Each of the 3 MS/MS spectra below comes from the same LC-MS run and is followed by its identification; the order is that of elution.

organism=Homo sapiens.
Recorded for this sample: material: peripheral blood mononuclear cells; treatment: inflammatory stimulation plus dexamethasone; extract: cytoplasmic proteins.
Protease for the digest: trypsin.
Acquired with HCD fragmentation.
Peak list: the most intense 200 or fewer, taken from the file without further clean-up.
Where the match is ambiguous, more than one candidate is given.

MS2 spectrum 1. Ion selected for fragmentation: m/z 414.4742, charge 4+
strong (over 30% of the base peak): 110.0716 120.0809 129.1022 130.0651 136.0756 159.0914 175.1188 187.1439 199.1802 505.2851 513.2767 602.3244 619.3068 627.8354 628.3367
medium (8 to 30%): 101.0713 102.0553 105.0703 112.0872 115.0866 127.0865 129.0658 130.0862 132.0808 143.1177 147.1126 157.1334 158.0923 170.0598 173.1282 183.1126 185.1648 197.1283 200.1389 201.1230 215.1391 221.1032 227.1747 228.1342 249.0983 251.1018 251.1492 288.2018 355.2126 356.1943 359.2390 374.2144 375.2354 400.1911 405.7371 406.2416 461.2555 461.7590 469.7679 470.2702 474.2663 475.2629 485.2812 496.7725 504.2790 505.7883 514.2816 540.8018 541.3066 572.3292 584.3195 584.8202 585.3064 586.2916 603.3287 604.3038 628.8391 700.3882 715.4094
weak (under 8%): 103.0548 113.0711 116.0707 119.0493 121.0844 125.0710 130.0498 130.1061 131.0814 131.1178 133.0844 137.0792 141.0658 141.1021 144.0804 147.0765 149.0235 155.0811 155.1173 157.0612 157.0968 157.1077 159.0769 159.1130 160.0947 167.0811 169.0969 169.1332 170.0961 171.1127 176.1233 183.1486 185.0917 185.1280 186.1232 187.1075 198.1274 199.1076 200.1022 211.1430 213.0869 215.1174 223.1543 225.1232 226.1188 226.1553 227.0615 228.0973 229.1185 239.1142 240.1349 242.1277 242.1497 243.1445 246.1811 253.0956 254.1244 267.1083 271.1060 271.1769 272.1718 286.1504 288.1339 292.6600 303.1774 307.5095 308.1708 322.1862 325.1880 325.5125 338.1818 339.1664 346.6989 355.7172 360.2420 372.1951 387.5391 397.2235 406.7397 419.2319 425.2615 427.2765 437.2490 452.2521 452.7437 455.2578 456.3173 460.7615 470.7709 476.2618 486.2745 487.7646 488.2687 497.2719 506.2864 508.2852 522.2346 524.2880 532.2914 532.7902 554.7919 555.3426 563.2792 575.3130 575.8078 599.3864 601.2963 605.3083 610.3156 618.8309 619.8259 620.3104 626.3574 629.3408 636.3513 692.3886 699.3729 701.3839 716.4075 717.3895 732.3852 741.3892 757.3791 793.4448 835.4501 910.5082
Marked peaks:
* 101.0713 = Imm-Q
* 110.0716 = Imm-H
* 112.0872 = Imm-R-NH3
* 157.1077 = y1-H2O
* 158.0923 = y1-NH3
* 159.0914 = Imm-W
* 160.0947 = Imm-W iso1
* 175.1188 = y1
* 176.1233 = y1 iso1
* 288.1339 = b2
* 346.6989 = y5-NH3++
* 355.2126 = y5++
* 355.7172 = y5++ iso1
* 397.2235 = y6-NH3++
* 405.7371 = y6++
* 406.2416 = y6++ iso1
* 406.7397 = y6++ iso2
* 427.2765 = y3-NH3
* 460.7615 = y7-H2O++
* 461.2555 = y7-NH3++
* 461.7590 = y7-NH3++ iso1
* 469.7679 = y7++
* 470.2702 = y7++ iso1
* 470.7709 = y7++ iso2
* 496.7725 = y8-NH3++
* 497.2719 = y8-NH3++ iso1
* 505.2851 = y8++
* 505.7883 = y8++ iso1
* 506.2864 = y8++ iso2
* 532.2914 = y9-NH3++
* 532.7902 = y9-NH3++ iso1
* 540.8018 = y9++
* 541.3066 = y9++ iso1
* 575.3130 = y10-H2O++
* 575.8078 = y10-NH3++
* 584.3195 = y10++
* 584.8202 = y10++ iso1
* 618.8309 = y11-H2O++
* 627.8354 = y11++
* 628.3367 = y11++ iso1
* 628.8391 = y11++ iso2
* 629.3408 = y11++ iso3
* 692.3886 = y5-NH3
* 793.4448 = y6-NH3
Sequences that fit:
- WTLSSAAQTHQLRR 0.99
Intensity explained: 30%; Backbone bonds with an ion: 9 of 13; Source protein: GEM-interacting protein (GMIP, Q9P107); Residues whose order the peaks leave open: W1-T2, H10-R13

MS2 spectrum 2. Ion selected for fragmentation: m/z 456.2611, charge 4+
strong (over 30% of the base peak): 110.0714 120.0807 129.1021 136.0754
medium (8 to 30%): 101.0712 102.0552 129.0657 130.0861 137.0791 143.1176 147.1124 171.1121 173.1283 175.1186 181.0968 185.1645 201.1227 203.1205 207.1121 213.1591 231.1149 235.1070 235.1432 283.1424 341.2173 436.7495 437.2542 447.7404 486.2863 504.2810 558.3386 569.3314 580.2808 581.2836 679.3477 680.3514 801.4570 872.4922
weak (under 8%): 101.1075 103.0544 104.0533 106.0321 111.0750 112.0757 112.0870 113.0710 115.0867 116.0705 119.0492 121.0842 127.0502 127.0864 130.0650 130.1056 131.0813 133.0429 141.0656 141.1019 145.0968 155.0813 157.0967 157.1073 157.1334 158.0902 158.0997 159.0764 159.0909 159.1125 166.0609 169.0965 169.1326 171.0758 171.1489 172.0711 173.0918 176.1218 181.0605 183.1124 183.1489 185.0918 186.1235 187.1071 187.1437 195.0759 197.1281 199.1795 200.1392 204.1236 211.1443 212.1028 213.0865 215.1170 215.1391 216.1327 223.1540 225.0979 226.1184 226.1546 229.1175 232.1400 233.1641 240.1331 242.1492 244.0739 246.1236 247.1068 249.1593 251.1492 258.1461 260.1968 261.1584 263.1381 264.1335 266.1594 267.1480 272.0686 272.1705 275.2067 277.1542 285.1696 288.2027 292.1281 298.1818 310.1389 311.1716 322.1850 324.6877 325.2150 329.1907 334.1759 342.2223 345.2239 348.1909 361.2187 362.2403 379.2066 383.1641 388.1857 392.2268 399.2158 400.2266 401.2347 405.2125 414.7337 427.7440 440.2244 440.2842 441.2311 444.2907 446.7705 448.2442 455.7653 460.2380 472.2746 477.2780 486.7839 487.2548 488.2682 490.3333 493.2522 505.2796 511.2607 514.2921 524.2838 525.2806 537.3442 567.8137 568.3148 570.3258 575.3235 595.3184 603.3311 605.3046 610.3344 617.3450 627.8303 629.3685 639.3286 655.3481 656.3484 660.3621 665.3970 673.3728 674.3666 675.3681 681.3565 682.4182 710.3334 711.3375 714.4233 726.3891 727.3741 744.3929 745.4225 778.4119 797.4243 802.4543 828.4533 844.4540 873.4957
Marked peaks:
* 101.0712 = Imm-Q
* 101.1075 = Imm-K
* 110.0714 = Imm-H
* 111.0750 = Imm-H iso1
* 129.1021 = y1-H2O
* 130.0861 = y1-NH3
* 130.1056 = y1-H2O iso1
* 136.0754 = Imm-Y
* 137.0791 = Imm-Y iso1
* 147.1124 = y1
* 185.1645 = a2
* 213.1591 = b2
* 240.1331 = internal VAS-H2O
* 258.1461 = internal VAS
* 275.2067 = y2
* 334.1759 = internal AYV
* 341.2173 = b3
* 342.2223 = b3 iso1
* 348.1909 = internal YLA
* 362.2403 = y3
* 383.1641 = internal ASSH
* 392.2268 = y7-H2O++
* 401.2347 = y7++
* 405.2125 = internal IQY
* 427.7440 = y8-H2O++
* 436.7495 = y8++
* 437.2542 = y8++ iso1
* 440.2244 = internal SSHK
* 477.2780 = y9-H2O++
* 486.2863 = y9++
* 486.7839 = y9++ iso1
* 487.2548 = b4-NH3
* 490.3333 = y4
* 504.2810 = b4
* 505.2796 = b4 iso1
* 567.8137 = y10++
* 603.3311 = y11++
* 714.4233 = y6
* 801.4570 = y7
* 802.4543 = y7 iso1
* 872.4922 = y8
* 873.4957 = y8 iso1
Sequences that fit:
- VIQYLAYVASSHKSKK 0.99
Intensity explained: 36%; Backbone bonds with an ion: 13 of 15; Source protein: Myosin-9 (MYH9, P35579); Residues whose order the peaks leave open: V1-I2, S11-H12

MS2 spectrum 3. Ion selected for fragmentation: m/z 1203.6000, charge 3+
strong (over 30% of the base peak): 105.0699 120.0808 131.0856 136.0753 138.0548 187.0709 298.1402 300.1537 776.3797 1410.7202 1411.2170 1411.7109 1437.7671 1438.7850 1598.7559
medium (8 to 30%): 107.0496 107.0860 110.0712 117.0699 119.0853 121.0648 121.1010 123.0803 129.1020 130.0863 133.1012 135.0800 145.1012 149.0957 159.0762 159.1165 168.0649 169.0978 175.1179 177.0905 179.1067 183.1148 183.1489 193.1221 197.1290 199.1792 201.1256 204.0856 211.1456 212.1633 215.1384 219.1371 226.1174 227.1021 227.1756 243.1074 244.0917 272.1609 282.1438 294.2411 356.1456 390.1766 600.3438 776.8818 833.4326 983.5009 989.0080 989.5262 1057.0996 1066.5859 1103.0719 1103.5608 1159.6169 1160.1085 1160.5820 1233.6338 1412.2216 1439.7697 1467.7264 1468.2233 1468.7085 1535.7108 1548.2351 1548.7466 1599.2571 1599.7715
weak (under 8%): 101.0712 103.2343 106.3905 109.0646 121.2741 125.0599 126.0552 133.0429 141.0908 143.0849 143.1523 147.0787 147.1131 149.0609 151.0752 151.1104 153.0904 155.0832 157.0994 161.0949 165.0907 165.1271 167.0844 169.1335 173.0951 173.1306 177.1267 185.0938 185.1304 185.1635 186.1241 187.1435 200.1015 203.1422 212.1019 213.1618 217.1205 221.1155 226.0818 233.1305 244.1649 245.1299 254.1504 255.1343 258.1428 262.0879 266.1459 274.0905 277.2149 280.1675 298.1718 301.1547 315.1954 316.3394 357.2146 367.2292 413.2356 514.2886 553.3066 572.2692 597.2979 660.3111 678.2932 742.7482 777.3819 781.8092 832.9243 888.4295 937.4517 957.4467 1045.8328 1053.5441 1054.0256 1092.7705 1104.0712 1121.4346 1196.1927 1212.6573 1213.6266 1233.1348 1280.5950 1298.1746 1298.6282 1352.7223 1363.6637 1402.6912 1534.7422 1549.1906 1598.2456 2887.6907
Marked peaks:
* 101.0712 = Imm-Q
* 120.0808 = Imm-F
* 133.0429 = Imm-C(cam)
* 136.0753 = Imm-Y
* 159.0762 = a2
* 175.1179 = y1
* 187.0709 = b2
* 272.1609 = a3
* 282.1438 = b3-H2O
* 300.1537 = b3
* 301.1547 = b3 iso1
* 356.1456 = internal PEE
* 390.1766 = internal NFQ
* 413.2356 = b4
* 514.2886 = b5
* 597.2979 = y9++
* 776.3797 = y12++
* 776.8818 = y12++ iso1
* 777.3819 = y12++ iso2
* 832.9243 = y13++
* 833.4326 = y6-NH3
* 888.4295 = y14-NH3++
* 989.0080 = y16++
* 1053.5441 = y17++
* 1103.0719 = y18++
* 1159.6169 = y19++
* 1160.1085 = y19++ iso1
* 1233.1348 = y20++
* 1410.7202 = y23++
* 1411.2170 = y23++ iso1
* 1411.7109 = y23++ iso2
* 1412.2216 = y23++ iso3
* 1468.2233 = y24++
* 1534.7422 = y12-NH3
* 1548.2351 = y25++
* 1548.7466 = y25++ iso1
* 1598.7559 = y26++
* 1599.2571 = y26++ iso1
* 1599.7715 = y26++ iso2
Sequences that fit:
- DAIITC(+57.02)N(+0.98)PEEFIVEALQLPNFQQSVQEYRR 0.85
- none of these 0.15
Intensity explained: 37%; Backbone bonds with an ion: 15 of 29; Source protein: Zinc phosphodiesterase ELAC protein 2 (ELAC2, Q9BQ52); Residues whose order the peaks leave open: D1-A2, P8-E10, A15-Q17, P19-F21, Q22-R29